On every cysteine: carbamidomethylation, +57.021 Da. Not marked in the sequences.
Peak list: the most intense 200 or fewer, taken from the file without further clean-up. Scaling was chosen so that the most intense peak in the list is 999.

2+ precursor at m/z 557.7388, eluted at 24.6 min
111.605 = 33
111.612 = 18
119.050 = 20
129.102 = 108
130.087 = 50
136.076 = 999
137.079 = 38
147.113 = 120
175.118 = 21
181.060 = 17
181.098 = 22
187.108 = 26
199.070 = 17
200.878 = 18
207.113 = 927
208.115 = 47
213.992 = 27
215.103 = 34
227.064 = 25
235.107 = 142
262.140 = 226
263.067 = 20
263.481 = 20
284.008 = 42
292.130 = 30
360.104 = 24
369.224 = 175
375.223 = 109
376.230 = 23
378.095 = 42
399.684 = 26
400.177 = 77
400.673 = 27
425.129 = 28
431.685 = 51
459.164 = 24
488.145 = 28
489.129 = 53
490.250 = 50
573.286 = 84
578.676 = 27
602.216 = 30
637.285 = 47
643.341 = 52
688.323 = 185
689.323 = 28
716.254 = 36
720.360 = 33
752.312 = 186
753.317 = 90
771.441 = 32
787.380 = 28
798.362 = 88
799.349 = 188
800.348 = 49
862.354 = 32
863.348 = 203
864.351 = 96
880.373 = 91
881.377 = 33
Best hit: AYQDM(+15.99)DIDK (99%)
Modifications: oxidation on M5
Error: -1.6 ppm
Matched intensity: 70%
Neutral mass: 1113.463 Da
Residues whose order the peaks leave open: A1-Y2
Matched peaks: 147.113 (y1) | 262.140 (y2) | 375.223 (y3) | 490.250 (y4) | 637.285 (y5) | 752.312 (y6) | 880.373 (y7) | 235.107 (b2) | 129.102 (y1-H2O) | 130.087 (y1-NH3) | 573.286 (y5-CH4SO) | 862.354 (y7-H2O) | 863.348 (y7-NH3) | 431.685 (y7-H2O++) | 207.113 (a2) | 263.067 (int(DM(+15.99))) | 292.130 (int(YQ)) | 378.095 (int(DM(+15.99)D)) | 136.076 (immonium Y) | 137.079 (immonium Y M+1) | 208.115 (a2 M+1) | 753.317 (y6 M+1) | 864.351 (y7-NH3 M+1) | 881.377 (y7 M+1)

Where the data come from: The sample comes from Homo sapiens. The protein sample was treated with trypsin for digestion. Frag. method: HCD.